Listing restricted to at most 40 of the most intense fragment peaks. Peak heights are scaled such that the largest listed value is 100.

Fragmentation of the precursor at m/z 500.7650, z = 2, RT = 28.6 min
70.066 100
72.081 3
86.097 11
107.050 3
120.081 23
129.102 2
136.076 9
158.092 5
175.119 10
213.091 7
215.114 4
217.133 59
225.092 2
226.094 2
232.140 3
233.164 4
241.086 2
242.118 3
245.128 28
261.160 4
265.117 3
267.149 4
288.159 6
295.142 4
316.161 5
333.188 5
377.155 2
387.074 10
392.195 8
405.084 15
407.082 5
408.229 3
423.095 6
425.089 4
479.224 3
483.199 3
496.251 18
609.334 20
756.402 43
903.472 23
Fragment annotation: y1 +R 175.119, y2 +G 232.140, y3 +T 333.188, y4 +Y 496.251, y5 +L 609.334, y6 +F 756.402, y7 +F 903.472, b2 +PF 245.128, b3 +F 392.195, y1-NH3 158.092, y2-NH3 215.114, y3-NH3 316.161, y4-NH3 479.224, a2 217.133, internal FL-CO 233.164, internal FL 261.160, internal YT 265.117, internal FF-CO 267.149, internal FF 295.142, internal FFL 408.229, immonium P 70.066, immonium L/I 86.097, immonium F 120.081, immonium Y 136.076
Likeliest peptide: PFFLYTGR
ID confidence: 99%
Elemental formula: C50H69N11O11 | Precursor error: -2.4 ppm | Share of listed intensity explained: 84% | Bond coverage: 7 of 7 | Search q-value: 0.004 | Protein match: Tryptophan--tRNA ligase, cytoplasmic (WRS1, Q12109) | Species: Saccharomyces cerevisiae | Neutral mass: 999.515 Da | Order not fixed by the main ion series: none

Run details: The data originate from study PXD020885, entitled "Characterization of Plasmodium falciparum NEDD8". The sample was sourced from Saccharomyces cerevisiae. Sample conditions: strain: BY4741; material: anti-HA immunoprecipitate of cell lysate; genotype: wild type; treatment: anti-HA immunoprecipitation; medium: YPD; extract: in-gel tryptic digest. Peptides were produced with trypsin as the protease. Instrument: Q Exactive HF; fragmentation: HCD.